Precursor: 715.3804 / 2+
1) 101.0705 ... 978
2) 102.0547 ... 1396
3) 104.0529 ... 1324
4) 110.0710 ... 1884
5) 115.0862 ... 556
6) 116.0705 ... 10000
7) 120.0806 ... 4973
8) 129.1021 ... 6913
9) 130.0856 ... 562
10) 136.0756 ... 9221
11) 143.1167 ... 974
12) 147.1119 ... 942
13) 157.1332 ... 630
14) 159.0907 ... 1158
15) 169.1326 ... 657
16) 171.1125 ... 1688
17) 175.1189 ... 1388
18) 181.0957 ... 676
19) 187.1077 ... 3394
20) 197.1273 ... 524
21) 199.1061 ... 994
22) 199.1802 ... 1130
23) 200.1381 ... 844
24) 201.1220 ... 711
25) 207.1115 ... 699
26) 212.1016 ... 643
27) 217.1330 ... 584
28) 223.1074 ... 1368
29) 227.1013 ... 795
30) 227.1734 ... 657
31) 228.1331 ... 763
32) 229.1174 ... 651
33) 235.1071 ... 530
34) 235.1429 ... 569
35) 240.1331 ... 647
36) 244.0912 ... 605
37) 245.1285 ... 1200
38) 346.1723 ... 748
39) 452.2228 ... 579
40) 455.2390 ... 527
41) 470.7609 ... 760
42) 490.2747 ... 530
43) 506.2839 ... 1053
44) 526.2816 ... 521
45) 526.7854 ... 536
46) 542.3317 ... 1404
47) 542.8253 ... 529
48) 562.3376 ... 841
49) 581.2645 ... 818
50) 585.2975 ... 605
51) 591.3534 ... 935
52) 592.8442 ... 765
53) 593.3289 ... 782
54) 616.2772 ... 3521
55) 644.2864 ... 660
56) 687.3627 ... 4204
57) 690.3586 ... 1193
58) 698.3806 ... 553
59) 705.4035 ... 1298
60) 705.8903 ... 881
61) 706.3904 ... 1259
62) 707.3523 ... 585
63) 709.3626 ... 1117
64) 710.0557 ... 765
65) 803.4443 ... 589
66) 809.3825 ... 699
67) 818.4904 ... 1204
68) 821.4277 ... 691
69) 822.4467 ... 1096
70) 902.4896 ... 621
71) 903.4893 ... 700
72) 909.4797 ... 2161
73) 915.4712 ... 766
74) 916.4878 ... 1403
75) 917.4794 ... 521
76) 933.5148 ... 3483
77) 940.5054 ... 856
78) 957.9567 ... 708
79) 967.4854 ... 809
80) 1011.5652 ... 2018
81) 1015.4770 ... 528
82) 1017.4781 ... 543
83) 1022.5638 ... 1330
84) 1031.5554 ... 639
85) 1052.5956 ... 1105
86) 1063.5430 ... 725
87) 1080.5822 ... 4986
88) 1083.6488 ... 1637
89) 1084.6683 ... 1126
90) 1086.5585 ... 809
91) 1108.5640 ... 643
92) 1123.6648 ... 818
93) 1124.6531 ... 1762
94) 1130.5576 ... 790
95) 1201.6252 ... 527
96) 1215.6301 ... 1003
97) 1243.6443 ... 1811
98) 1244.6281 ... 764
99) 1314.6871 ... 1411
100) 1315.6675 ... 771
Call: IINLHNLDFYAP - high, 99%
Theoretical neutral mass: 1428.7402 Da
Error: +4.3 ppm
Intensity explained: 35%
Fragment matches: y1 (116.0705), y2 (187.1077), b2 (227.1734), b6 (705.4035), b7 (818.4904), b8 (933.5148), b9 (1080.5822), b10 (1243.6443), b11 (1314.6871), b8-NH3 (916.4878), a2 (199.1802), immonium H (110.0710), immonium F (120.0806), immonium Y (136.0756)
Probable second peptide in the scan: LMTRPVLEALLSLKEYNR (3+), giving y1 (175.1189), y3 (452.2228), y4 (581.2645), y5 (709.3626), y6 (822.4467), y7 (909.4797), b9 (1011.5652), y8 (1022.5638), b10 (1124.6531)

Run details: The origin of the sample is Akkermansia muciniphila ATCC BAA-835. Experimental condition: strain: MucT (ATCC BAA-835); material: cells; medium: basal medium; treatment: vehicle control; time: 21 h. Proteolytic enzyme: trypsin. The mass spectrometer used was Orbitrap Exploris 480, with HCD as the fragmentation method.